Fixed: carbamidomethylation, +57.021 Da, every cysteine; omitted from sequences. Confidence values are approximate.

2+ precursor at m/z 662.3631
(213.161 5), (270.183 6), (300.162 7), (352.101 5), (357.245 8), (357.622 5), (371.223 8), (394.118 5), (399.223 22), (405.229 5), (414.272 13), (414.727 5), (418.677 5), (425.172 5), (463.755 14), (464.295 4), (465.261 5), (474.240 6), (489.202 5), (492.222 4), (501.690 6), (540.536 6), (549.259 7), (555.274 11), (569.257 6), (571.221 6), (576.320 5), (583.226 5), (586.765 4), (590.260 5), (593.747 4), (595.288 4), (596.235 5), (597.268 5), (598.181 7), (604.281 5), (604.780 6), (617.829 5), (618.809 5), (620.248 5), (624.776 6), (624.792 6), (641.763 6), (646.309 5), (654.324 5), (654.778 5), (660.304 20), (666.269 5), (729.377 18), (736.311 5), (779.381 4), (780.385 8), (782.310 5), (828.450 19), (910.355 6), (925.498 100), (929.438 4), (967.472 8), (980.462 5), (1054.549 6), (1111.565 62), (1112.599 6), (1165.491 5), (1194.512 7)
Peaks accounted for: y3 +PIK (357.245), y4 +G (414.272), y7 +DEA (729.377), y8 +V (828.450), y8^2 (414.727), y9 +P (925.498), y10 +E (1054.549), y11 +G (1111.565), b2 +VI (213.161), b3 +G (270.183), b4 +E (399.223), b10 (967.472), internal PVDEAG (569.257)
Best match: VIGEPVDEAGPIK - confident
Modifications: none | Formula: C59H98N14O20 | Calculated monoisotopic mass: 1322.7082 Da | Precursor mass error: +2.6 ppm | Matched intensity: 48% | Bond coverage: 7 of 12 | Measured neutral mass: 1322.712 Da | Cleavage: one end was not made by the enzyme | Order not shown by the fragments: V1-I2, D7-A9, P11-K13

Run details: Species: Brucella abortus. Sample details: material: cell lysate; extract: Strep-tag affinity pull-down of MpcA (MagStrep XT beads). The protease here was trypsin. Acquisition instrument: timsTOF Pro.